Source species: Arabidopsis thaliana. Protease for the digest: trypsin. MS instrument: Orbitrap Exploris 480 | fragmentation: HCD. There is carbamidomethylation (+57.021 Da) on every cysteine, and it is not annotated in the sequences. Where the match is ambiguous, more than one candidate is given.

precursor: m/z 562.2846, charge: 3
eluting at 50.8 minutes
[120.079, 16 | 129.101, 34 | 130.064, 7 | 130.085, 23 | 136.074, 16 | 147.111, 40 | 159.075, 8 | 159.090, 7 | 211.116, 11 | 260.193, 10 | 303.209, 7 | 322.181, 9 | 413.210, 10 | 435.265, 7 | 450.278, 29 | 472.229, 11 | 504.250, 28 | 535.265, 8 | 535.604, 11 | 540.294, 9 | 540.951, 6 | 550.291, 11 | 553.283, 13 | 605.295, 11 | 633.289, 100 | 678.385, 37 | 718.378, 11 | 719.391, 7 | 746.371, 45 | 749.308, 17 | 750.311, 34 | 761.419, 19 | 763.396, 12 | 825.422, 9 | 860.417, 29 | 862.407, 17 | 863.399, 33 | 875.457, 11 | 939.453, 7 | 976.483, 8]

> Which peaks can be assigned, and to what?
120.08 = immonium F, 129.10 = y1-H2O, 130.09 = y1-NH3, 147.11 = y1, 211.12 = b2-NH3, 303.21 = y2, 413.21 = y6^2, 450.28 = y3, 504.25 = b4, 540.95 = precursor-CH4SO^3, 605.30 = a5, 633.29 = b5, 678.39 = y5, 718.38 = a6, 746.37 = b6, 761.42 = y6-CH4SO, 825.42 = y6, 860.42 = b7, 875.46 = y7-CH4SO, 939.45 = y7

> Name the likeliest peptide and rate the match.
{"ARFEELNM[Oxidation]DLFRK": "confident, 99%"}

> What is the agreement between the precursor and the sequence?
The error is -4.9 ppm relative to the theoretical m/z of 562.2874.

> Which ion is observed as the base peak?
The annotation at m/z 633.289 is b5, which stands for the first 5 residues (ARFEE), charge 1+.

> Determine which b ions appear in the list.
b4, b5, b6 and b7.